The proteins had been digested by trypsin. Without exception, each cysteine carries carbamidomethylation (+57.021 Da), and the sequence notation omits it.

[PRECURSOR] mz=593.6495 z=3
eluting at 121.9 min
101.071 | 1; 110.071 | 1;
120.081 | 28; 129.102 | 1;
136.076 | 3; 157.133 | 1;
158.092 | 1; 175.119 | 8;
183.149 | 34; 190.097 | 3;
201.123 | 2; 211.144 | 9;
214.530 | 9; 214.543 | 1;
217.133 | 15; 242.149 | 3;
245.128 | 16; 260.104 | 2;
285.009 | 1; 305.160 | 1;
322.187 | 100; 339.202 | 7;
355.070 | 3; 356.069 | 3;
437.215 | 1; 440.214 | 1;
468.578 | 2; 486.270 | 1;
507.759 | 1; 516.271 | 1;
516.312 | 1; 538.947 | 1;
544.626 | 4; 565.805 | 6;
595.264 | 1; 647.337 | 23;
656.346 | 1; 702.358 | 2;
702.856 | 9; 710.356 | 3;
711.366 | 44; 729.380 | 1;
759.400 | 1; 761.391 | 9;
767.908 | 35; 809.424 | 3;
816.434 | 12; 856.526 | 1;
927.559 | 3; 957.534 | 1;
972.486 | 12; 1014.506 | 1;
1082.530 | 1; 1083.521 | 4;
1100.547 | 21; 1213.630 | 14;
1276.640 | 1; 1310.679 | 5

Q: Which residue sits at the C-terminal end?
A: Arginine (R).

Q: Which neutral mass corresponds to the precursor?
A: The calculation (m/z − 1.00728) × 3 returns 1777.927 Da.

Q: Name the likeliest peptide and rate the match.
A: FPIQYVNRPNLDFR (confidence 99%)

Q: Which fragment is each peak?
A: y2 at 322.187 | y11^2 at 711.366 | y12^2 at 767.908 | int(PI-28) at 183.149 | imm. F at 120.081 | y10^2 at 647.337 | b2 at 245.128 | a2 at 217.133 | y13^2 at 816.434 | y11-17^2 at 702.856 | int(PI) at 211.144 | y6 at 761.391 | y1 at 175.119 | int(PIQ) at 339.202 | y9^2 at 565.805 | y13^3 at 544.626 | imm. Y at 136.076 | int(IQ) at 242.149 | y11-18^2 at 702.358 | b12^2 at 729.380 | y2-17 at 305.160 | y10-17 at 1276.640 | y1-17 at 158.092 | y8^2 at 516.271 | y8-17^2 at 507.759 | y8-17 at 1014.506 | int(PNLD) at 440.214 | imm. Q at 101.071 | y12-17^2 at 759.400 | y3 at 437.215 | b4 at 486.270